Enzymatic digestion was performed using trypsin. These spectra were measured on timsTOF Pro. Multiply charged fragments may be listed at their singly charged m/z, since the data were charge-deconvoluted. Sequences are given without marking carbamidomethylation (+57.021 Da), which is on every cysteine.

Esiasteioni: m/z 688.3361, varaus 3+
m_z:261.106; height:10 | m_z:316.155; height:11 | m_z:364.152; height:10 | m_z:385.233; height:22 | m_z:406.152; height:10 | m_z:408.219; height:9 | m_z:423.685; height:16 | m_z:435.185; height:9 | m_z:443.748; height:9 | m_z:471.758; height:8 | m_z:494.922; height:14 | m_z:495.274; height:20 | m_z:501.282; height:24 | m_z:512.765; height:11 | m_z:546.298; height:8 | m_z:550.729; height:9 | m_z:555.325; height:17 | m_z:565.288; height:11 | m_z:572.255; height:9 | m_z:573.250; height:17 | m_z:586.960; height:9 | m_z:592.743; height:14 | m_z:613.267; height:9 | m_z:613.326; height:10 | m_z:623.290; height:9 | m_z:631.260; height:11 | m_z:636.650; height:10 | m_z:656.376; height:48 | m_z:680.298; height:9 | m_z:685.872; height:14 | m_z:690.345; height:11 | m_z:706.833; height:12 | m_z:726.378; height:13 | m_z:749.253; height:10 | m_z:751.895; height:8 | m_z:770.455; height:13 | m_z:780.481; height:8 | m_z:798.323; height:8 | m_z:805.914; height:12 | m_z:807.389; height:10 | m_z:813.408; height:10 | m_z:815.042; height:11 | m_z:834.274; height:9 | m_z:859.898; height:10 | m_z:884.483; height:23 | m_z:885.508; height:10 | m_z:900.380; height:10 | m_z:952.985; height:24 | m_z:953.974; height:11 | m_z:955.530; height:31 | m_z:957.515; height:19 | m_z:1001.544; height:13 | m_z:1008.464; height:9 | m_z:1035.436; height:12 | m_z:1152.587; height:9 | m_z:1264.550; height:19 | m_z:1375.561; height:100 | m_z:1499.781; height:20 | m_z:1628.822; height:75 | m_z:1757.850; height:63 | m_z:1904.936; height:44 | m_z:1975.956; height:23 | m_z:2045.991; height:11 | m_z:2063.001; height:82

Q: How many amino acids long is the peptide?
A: A total of 19 residues.

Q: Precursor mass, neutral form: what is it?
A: The m/z less the proton mass (1.00728), all multiplied by 3, is 2061.986 Da.

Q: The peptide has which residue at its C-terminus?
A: That is lysine (K).

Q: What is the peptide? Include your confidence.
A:
1. SAFEEEGKETADITHALSK (secure)

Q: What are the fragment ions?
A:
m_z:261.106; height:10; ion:unassigned | m_z:316.155; height:11; ion:unassigned | m_z:364.152; height:10; ion:unassigned | m_z:385.233; height:22; ion:y7++ | m_z:406.152; height:10; ion:unassigned | m_z:408.219; height:9; ion:unassigned | m_z:423.685; height:16; ion:unassigned | m_z:435.185; height:9; ion:b4 | m_z:443.748; height:9; ion:unassigned | m_z:471.758; height:8; ion:unassigned | m_z:494.922; height:14; ion:unassigned | m_z:495.274; height:20; ion:unassigned | m_z:501.282; height:24; ion:unassigned | m_z:512.765; height:11; ion:unassigned | m_z:546.298; height:8; ion:unassigned | m_z:550.729; height:9; ion:unassigned | m_z:555.325; height:17; ion:y5 | m_z:565.288; height:11; ion:unassigned | m_z:572.255; height:9; ion:unassigned | m_z:573.250; height:17; ion:unassigned | m_z:586.960; height:9; ion:unassigned | m_z:592.743; height:14; ion:unassigned | m_z:613.267; height:9; ion:unassigned | m_z:613.326; height:10; ion:unassigned | m_z:623.290; height:9; ion:unassigned | m_z:631.260; height:11; ion:unassigned | m_z:636.650; height:10; ion:unassigned | m_z:656.376; height:48; ion:y6 | m_z:680.298; height:9; ion:unassigned | m_z:685.872; height:14; ion:y13++ | m_z:690.345; height:11; ion:unassigned | m_z:706.833; height:12; ion:unassigned | m_z:726.378; height:13; ion:unassigned | m_z:749.253; height:10; ion:unassigned | m_z:751.895; height:8; ion:unassigned | m_z:770.455; height:13; ion:unassigned | m_z:780.481; height:8; ion:unassigned | m_z:798.323; height:8; ion:unassigned | m_z:805.914; height:12; ion:y15-H2O++ | m_z:807.389; height:10; ion:unassigned | m_z:813.408; height:10; ion:unassigned | m_z:815.042; height:11; ion:unassigned | m_z:834.274; height:9; ion:unassigned | m_z:859.898; height:10; ion:unassigned | m_z:884.483; height:23; ion:y8 | m_z:885.508; height:10; ion:unassigned | m_z:900.380; height:10; ion:unassigned | m_z:952.985; height:24; ion:unassigned | m_z:953.974; height:11; ion:unassigned | m_z:955.530; height:31; ion:y9 | m_z:957.515; height:19; ion:unassigned | m_z:1001.544; height:13; ion:unassigned | m_z:1008.464; height:9; ion:unassigned | m_z:1035.436; height:12; ion:unassigned | m_z:1152.587; height:9; ion:unassigned | m_z:1264.550; height:19; ion:unassigned | m_z:1375.561; height:100; ion:unassigned | m_z:1499.781; height:20; ion:y14 | m_z:1628.822; height:75; ion:y15 | m_z:1757.850; height:63; ion:y16 | m_z:1904.936; height:44; ion:y17 | m_z:1975.956; height:23; ion:y18 | m_z:2045.991; height:11; ion:unassigned | m_z:2063.001; height:82; ion:prec

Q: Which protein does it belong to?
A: Rab3 GTPase-activating protein catalytic subunit (RAB3GAP1, Q15042), residues 348 to 366.